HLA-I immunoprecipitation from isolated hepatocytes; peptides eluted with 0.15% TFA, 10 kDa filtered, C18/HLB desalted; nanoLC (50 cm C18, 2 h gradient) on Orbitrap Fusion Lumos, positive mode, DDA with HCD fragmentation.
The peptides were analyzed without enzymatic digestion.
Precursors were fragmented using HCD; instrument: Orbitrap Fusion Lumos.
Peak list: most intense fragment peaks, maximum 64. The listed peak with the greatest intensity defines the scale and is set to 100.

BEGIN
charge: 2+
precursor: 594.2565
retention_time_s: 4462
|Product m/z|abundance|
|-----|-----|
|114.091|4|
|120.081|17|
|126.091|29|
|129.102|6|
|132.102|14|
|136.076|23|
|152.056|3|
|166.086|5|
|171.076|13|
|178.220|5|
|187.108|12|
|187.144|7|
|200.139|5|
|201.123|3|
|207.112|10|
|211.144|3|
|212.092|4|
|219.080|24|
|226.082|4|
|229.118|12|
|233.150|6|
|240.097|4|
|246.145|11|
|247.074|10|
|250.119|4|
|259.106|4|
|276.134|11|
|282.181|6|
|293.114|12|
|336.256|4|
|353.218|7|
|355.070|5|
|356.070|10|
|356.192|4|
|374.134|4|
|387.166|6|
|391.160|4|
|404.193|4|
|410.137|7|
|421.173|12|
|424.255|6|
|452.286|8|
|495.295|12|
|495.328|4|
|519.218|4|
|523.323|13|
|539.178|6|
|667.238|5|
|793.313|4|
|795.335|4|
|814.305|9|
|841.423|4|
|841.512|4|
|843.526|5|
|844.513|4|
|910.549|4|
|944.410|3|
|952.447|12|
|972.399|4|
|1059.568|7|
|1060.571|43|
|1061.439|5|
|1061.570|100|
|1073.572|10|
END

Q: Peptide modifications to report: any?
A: Nope.

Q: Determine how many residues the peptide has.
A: 9 residues long.

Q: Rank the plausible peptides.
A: DMYEQFQNI
Reliability: very high

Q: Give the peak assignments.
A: y1 +I = 132.102; y2 +N = 246.145; b2 +DM = 247.074; b3 +Y = 410.137; b4 +E = 539.178; b5 +Q = 667.238; b6 +F = 814.305; y1-H2O = 114.091; y2-NH3 = 229.118; y3-H2O = 356.192; a2 = 219.080; internal QFQ = 404.193; internal YEQ = 421.173; F immonium = 120.081; Y immonium = 136.076

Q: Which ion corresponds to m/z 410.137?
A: The peak at m/z 410.137 belongs to b3, i.e. the first 3 residues (DMY), charge 1+.

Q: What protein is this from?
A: Signal recognition particle subunit SRP54 (SRP54, P61011), residues 331 to 339.